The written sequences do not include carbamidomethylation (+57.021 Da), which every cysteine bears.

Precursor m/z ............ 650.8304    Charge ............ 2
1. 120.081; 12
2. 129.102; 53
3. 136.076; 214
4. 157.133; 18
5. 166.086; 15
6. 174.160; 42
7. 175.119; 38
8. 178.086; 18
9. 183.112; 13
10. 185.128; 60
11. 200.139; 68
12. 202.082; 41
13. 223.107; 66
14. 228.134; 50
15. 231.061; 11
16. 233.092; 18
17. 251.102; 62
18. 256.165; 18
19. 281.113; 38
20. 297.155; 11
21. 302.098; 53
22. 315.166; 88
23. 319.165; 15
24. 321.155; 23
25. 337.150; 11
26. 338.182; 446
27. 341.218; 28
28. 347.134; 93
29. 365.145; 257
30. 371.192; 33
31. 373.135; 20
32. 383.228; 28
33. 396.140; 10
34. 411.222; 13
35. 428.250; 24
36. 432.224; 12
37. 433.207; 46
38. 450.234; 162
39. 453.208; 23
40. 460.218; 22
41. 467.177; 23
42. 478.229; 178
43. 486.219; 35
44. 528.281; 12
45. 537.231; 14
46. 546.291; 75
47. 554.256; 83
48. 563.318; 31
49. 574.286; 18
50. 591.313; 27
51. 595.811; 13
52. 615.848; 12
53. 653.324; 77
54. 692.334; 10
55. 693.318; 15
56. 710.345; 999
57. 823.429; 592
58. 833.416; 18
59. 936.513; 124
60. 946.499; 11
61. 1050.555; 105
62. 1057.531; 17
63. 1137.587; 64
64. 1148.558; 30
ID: YSNLIGVTDYR (favoured); else YSNLLGVTDYR (outside chance)
Peak identities for the leading candidate: 136.076 [imm(Y)], 175.119 [y1], 200.139 [internal NL-CO], 202.082 [internal SN], 223.107 [a2], 228.134 [internal NL], 233.092 [b2-H2O], 251.102 [b2], 297.155 [internal SNL-H2O], 315.166 [internal SNL], 321.155 [y2-NH3], 337.150 [a3], 338.182 [y2], 341.218 [internal NLI], 347.134 [b3-H2O], 365.145 [b3], 428.250 [internal SNLI], 450.234 [a4], 453.208 [y3], 460.218 [b4-H2O], 478.229 [b4], 537.231 [y4-NH3], 554.256 [y4], 563.318 [a5], 574.286 [b5-NH3], 591.313 [b5], 653.324 [y5], 692.334 [y6-H2O], 693.318 [y6-NH3], 710.345 [y6], 823.429 [y7], 936.513 [y8], 1050.555 [y9], 1137.587 [y10]

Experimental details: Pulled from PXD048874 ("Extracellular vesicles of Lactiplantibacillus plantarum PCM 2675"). Sample conditions: organism: Lactiplantibacillus plantarum; strain: PCM 2675; material: extracellular vesicles; medium: MRS agar. Digestion protease: trypsin. Recorded on Q Exactive HF.